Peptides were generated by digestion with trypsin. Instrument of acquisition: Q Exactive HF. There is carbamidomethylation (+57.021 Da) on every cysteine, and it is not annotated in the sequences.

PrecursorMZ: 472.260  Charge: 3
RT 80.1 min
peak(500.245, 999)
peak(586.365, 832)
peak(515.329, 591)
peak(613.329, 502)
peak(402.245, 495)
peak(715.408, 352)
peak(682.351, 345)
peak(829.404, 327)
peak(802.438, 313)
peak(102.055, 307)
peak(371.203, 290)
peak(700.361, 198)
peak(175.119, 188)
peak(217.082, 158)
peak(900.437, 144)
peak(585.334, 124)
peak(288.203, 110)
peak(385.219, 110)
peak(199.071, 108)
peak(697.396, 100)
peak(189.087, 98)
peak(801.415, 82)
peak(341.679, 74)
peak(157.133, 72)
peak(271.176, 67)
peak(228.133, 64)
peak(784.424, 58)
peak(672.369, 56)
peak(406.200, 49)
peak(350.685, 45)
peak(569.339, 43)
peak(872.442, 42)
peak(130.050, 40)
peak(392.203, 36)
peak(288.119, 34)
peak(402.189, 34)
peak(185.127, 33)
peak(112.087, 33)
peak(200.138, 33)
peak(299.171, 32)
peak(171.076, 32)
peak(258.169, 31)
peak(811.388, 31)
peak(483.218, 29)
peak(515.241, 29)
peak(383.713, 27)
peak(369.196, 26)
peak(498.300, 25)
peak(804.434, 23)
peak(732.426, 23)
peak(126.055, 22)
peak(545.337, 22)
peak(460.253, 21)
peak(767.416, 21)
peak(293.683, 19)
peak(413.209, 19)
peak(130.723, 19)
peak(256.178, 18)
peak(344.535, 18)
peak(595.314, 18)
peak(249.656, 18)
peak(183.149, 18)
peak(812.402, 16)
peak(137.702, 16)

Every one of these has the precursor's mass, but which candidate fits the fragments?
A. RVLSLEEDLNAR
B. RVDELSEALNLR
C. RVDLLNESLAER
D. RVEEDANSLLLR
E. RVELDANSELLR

(B)

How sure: 99%
Ion assignments: b4+ at 500.245; y5+ at 586.365; y4+ at 515.329; b5+ at 613.329; y3+ at 402.245; y6+ at 715.408; b6-H2O+ at 682.351; b7+ at 829.404; y7+ at 802.438; imm E at 102.055; b3+ at 371.203; b6+ at 700.361; y1+ at 175.119; int SE at 217.082; b8+ at 900.437; a5+ at 585.334; y2+ at 288.203; y3-NH3+ at 385.219; int SE-H2O at 199.071; y6-H2O+ at 697.396; int SE-CO at 189.087; b6-H2O++ at 341.679; int AL-CO at 157.133; y2-NH3+ at 271.176; int LN at 228.133; y7-H2O+ at 784.424; a6+ at 672.369; b7-H2O++ at 406.200; b6++ at 350.685; y5-NH3+ at 569.339; a8+ at 872.442; int SEA at 288.119; int AL at 185.127; imm R-NH3 at 112.087; int LN-CO at 200.138; int ALN at 299.171; y4++ at 258.169; b7-H2O+ at 811.388; b4-NH3+ at 483.218; y4-NH3+ at 498.300; y5++ at 293.683; b2+ at 256.178; b5-H2O+ at 595.314; y4-NH3++ at 249.656